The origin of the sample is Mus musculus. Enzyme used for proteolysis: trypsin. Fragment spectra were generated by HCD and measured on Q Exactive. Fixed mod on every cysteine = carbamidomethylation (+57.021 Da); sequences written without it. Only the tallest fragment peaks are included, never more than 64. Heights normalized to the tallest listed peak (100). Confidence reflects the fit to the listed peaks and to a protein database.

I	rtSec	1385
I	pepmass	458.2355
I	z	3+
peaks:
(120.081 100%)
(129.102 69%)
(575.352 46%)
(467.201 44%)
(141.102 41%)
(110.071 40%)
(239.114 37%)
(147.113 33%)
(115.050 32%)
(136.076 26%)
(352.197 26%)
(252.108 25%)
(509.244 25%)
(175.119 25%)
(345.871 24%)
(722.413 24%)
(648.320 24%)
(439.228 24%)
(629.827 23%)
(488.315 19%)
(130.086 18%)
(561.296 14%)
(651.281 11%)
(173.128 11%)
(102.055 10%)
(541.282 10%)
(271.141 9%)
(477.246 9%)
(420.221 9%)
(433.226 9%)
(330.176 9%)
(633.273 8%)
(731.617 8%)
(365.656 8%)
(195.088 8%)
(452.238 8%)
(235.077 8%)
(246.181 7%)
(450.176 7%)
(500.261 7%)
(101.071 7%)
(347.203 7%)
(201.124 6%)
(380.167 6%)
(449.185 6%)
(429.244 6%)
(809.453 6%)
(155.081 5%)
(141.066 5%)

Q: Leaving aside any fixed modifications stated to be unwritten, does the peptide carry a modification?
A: Yep: a diglycine remnant of ubiquitin on K9.

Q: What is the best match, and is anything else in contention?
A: NHQSPSFSK(gg)VK, confident, 99%

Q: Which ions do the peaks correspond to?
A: 147.11 [y(1)+], 246.18 [y(2)+], 488.32 [y(3)+], 575.35 [y(4)+], 722.41 [y(5)+], 809.45 [y(6)+], 561.30 [y(9)++], 629.83 [y(10)++], 420.22 [y(10)+++], 252.11 [b(2)+], 380.17 [b(3)+], 467.20 [b(4)+], 651.28 [b(6)+], 129.10 [y(1)-H2O+], 130.09 [y(1)-NH3+], 449.19 [b(4)-H2O+], 450.18 [b(4)-NH3+], 633.27 [b(6)-H2O+], 452.24 [p-H2O+++], 330.18 [internal SK(gg)], 429.24 [internal SK(gg)V], 477.25 [internal FSK(gg)], 101.07 [imm(Q)], 110.07 [imm(H)], 120.08 [imm(F)]